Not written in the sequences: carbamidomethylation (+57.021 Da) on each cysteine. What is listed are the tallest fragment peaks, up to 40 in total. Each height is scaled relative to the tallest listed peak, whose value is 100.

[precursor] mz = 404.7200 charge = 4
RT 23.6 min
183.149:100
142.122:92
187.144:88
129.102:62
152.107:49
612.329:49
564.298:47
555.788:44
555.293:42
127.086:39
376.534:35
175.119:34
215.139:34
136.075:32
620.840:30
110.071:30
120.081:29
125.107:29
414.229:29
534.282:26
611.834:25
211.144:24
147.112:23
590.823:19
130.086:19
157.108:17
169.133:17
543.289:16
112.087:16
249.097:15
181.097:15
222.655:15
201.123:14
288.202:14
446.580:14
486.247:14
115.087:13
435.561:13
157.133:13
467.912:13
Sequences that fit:
* LTPLAEEM[Oxidation]RDRLR (prob. 90%)
Modifications: oxidation on M8
Chemical formula: C67H118N22O22S
Monoisotopic mass: 1614.8512 Da
Intensity explained: 20%
Bond coverage: 5 of 12
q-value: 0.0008
Protein match: Apolipoprotein A-I (APOA1, A0A9L0RR06)
Protein positions: 149-161
Neutral mass: 1614.851 Da
Marked peaks: 187.144: a2; 175.119: y1; 215.139: b2; 157.108: y1-H2O; 112.087: Imm-R-NH3; 222.655: y3++; 288.202: y2; 435.561: y10+++; 467.912: y11+++

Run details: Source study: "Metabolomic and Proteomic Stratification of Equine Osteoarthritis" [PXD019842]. Species of origin: Equus caballus. Sample details: material: synovial fluid; extract: ProteoMiner depleted. The peptides come from proteins digested with trypsin. Spectra from Q Exactive.